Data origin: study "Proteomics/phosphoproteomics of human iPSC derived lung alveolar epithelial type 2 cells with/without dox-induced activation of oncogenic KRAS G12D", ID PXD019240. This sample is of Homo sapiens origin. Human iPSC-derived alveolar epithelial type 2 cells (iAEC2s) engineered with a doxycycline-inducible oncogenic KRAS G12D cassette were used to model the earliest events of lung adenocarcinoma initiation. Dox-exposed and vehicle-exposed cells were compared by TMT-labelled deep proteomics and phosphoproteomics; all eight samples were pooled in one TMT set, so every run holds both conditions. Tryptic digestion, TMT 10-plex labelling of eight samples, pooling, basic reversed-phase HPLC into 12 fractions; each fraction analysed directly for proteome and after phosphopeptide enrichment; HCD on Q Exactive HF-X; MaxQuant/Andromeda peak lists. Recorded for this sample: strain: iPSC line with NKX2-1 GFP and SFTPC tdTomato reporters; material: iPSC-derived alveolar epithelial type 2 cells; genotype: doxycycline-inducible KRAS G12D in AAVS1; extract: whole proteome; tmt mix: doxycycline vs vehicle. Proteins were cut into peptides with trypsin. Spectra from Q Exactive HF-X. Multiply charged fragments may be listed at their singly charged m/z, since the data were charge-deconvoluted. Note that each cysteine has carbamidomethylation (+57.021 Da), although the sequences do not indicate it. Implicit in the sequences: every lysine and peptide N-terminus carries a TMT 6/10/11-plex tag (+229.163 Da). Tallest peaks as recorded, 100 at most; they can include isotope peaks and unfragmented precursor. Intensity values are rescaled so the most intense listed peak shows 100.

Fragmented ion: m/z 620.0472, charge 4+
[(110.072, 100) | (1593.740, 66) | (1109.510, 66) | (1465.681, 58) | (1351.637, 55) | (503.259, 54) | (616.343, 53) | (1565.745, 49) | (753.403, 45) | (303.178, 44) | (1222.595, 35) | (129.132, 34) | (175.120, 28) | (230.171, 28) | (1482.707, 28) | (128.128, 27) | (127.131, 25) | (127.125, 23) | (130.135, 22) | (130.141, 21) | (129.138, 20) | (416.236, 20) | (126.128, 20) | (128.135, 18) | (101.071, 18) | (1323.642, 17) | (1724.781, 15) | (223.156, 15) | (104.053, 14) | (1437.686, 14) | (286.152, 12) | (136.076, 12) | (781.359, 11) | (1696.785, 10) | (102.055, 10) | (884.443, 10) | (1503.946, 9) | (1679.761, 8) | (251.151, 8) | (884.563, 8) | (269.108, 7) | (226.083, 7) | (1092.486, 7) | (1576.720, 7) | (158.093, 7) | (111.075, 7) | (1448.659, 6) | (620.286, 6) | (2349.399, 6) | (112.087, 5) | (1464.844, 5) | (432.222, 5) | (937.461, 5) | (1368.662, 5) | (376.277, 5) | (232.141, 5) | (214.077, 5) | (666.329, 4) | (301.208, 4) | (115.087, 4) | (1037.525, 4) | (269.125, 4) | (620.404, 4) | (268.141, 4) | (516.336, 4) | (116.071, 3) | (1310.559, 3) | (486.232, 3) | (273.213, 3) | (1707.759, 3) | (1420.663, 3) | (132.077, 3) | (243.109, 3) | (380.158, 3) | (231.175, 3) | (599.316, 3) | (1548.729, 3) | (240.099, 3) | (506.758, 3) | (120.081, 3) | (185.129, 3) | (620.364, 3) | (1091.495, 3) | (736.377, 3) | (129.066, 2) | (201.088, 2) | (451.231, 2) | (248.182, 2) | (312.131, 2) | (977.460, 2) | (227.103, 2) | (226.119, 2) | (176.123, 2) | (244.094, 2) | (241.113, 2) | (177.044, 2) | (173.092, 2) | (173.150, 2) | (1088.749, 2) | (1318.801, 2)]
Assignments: [(101.07, "imm Q"), (102.06, "imm E"), (104.05, "imm M"), (110.07, "imm H"), (111.08, "imm H 13C"), (112.09, "imm R-NH3"), (126.13, "reporter ion"), (127.13, "reporter ion"), (127.13, "reporter ion"), (128.13, "reporter ion"), (128.14, "reporter ion"), (129.13, "reporter ion"), (129.14, "reporter ion"), (130.14, "reporter ion"), (130.14, "reporter ion"), (136.08, "imm Y"), (158.09, "y(1)-NH3"), (173.09, "int. AE-CO"), (175.12, "y(1)"), (176.12, "y(1) 13C"), (185.13, "int. IA"), (201.09, "int. AE"), (223.16, "int. HI-CO"), (226.08, "int. EN-H2O"), (230.17, "intact tag"), (231.18, "intact tag 13C"), (241.11, "int. MH-CO"), (243.11, "int. NQ"), (244.09, "int. EN"), (251.15, "int. HI"), (269.11, "int. MH"), (273.21, "a(1)"), (286.15, "y(2)-NH3"), (301.21, "b(1)"), (303.18, "y(2)"), (416.24, "b(2)"), (432.22, "y(3)"), (451.23, "int. HIAE"), (486.23, "y(4)-NH3"), (506.76, "y(8)++"), (599.32, "y(5)-NH3"), (616.34, "y(5)"), (666.33, "b(4)"), (736.38, "y(6)-NH3"), (753.40, "y(6)"), (781.36, "b(5)"), (884.44, "y(7)"), (937.46, "b(6)"), (977.46, "b(7)-NH3"), (1091.50, "b(8)-H2O"), (1092.49, "b(8)-NH3"), (1109.51, "b(8)"), (1222.60, "b(9)"), (1323.64, "a(10)"), (1351.64, "b(10)"), (1368.66, "y(11)"), (1437.69, "a(11)"), (1448.66, "b(11)-NH3"), (1465.68, "b(11)"), (1565.75, "a(12)"), (1576.72, "b(12)-NH3"), (1593.74, "b(12)"), (1696.79, "a(13)"), (1707.76, "b(13)-NH3"), (1724.78, "b(13)")]
Proposed sequence: ADSYDRGDLENQMHIAEQR
Confidence: 99%
PTMs: only the fixed ones
Calculated mass: 2476.1604 Da
Precursor mass error: -0.3 ppm
Share of listed intensity explained: 85%
Cleavages seen: 15 of 18
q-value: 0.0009
Protein's organism: Homo sapiens